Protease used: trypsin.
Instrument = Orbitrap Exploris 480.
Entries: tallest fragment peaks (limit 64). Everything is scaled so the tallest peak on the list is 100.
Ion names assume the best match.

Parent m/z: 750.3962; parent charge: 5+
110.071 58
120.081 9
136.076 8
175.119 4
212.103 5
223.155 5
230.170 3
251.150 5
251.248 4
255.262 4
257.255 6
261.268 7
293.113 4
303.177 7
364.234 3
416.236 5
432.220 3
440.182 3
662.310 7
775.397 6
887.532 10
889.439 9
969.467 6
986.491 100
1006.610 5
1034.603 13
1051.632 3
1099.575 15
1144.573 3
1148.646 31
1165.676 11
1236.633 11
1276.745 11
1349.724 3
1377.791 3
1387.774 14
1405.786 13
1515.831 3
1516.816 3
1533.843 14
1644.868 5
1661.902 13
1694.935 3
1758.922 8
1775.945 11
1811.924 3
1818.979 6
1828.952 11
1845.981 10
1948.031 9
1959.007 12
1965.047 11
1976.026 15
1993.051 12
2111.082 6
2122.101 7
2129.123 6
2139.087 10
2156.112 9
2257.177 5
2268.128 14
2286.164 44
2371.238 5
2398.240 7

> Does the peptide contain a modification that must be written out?
Yes (a TMT 6/10/11-plex tag on K4 and a TMT 6/10/11-plex tag on K7).

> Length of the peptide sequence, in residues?
Residue count: 27.

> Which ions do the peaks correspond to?
175.119 is y1, 303.177 is y2, 432.220 is y3, 662.310 is y5, 775.397 is y6, 889.439 is y7, 986.491 is y8, 1099.575 is y9, 1236.633 is y10, 1349.724 is y11, 1276.745 is b7, 1405.786 is b8, 1533.843 is b9, 1661.902 is b10, 1775.945 is b11, 2286.164 is b15, 969.467 is y8-NH3, 1387.774 is b8-H2O, 1515.831 is b9-H2O, 1516.816 is b9-NH3, 1644.868 is b10-NH3, 1758.922 is b11-NH3, 1976.026 is b13-H2O, 2139.087 is b14-H2O, 2268.128 is b15-H2O, 1377.791 is a8, 212.103 is internal PN, 223.155 is internal LH-CO, 251.150 is internal LH, 293.113 is internal YE, 364.234 is internal ILH, 440.182 is internal FYE, 110.071 is H immonium, 120.081 is F immonium, 136.076 is Y immonium, 230.170 is whole tag

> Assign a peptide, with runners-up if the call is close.
ADNK[+229.1629]FNK[+229.1629]EQQNAFYEILHLPNLTEEQR
Reliability: 99%

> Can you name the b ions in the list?
b7, b8, b9, b10, b11 and b15.

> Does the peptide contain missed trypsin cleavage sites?
Yes, 2: after K4 and K7.

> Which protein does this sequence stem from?
Immunoglobulin G-binding protein A (spa, P38507, Staphylococcus aureus), residues 270 to 296.